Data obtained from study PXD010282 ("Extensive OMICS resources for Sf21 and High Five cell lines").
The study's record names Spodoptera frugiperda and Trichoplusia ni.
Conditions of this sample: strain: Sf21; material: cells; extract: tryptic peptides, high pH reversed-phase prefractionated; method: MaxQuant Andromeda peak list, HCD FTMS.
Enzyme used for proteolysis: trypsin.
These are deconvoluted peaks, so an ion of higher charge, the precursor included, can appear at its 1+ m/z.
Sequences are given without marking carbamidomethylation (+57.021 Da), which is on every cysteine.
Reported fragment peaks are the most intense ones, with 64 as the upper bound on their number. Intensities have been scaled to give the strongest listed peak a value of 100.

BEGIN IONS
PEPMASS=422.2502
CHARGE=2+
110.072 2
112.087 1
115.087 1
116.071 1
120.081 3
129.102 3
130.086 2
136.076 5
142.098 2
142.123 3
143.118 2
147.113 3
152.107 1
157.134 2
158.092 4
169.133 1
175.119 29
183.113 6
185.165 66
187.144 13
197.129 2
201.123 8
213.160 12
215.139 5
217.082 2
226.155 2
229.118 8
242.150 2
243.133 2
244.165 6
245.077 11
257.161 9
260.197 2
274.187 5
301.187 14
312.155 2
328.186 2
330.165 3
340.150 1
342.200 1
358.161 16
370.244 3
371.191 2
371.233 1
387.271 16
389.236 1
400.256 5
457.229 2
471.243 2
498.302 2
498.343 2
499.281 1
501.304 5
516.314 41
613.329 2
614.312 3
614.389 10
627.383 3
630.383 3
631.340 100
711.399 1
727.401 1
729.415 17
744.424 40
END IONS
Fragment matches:
175.12 y1 +R
274.19 y2 +V
387.27 y3 +L
516.31 y4 +E
631.34 y5 +D
744.42 y6 +L
213.16 b2 +VL
328.19 b3 +D
457.23 b4 +E
158.09 y1-NH3
257.16 y2-NH3
370.24 y3-NH3
498.30 y4-H2O
613.33 y5-H2O
614.31 y5-NH3
727.40 y6-NH3
185.17 a2
201.12 int LD-CO
215.14 int EL-CO
217.08 int DE-CO
229.12 int LD
243.13 int EL
245.08 int DE
340.15 int LDE-H2O
342.20 int ELV
358.16 int LDE
471.24 int LDEL
112.09 immonium R-NH3
Candidates, best first:
- VLDELVR, 0.85
- VIDEIVR, 0.15
The sequence fits with Ile and with Leu.
PTMs: none
Elemental formula: C37H66N10O12
Calculated monoisotopic mass: 842.4862 Da
Precursor error: -0.4 ppm
Intensity explained: 74%